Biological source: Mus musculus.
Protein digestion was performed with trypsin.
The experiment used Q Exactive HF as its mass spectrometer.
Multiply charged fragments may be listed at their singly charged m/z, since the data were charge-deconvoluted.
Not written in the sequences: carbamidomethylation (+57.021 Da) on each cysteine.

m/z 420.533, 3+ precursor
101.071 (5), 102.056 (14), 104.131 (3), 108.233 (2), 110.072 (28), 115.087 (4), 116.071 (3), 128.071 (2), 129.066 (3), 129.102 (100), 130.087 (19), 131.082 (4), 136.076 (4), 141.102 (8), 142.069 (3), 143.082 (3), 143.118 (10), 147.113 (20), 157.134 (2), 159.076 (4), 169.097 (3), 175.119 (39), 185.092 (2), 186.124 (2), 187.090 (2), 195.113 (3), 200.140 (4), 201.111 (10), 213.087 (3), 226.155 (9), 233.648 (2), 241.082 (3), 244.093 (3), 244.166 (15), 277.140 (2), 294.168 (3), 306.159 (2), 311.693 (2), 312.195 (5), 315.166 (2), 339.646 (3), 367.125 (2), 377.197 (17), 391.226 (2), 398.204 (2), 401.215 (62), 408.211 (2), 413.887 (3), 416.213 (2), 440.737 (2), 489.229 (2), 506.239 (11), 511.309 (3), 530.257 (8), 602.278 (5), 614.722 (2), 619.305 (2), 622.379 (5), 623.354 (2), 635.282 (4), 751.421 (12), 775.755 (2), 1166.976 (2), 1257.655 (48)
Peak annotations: 175.12 = y1 +R | 401.22 = y3 +PE | 201.11 = y3²⁺ | 530.26 = y4 +E | 186.12 = b2 +GK | 315.17 = b3 +E | 416.21 = b4 +T | 602.28 = b6 +AD | 169.10 = b2-NH3 | 398.20 = b4-H2O | 101.07 = Q immonium | 102.06 = E immonium
Suggested sequence: GKETADQEPER
Confidence: very high
Formula: C50H82N16O22; Theoretical neutral mass: 1258.5790 Da; Bond coverage: 7 of 10; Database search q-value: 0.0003; Protein's organism: Mus musculus; Neutral mass: 1258.577 Da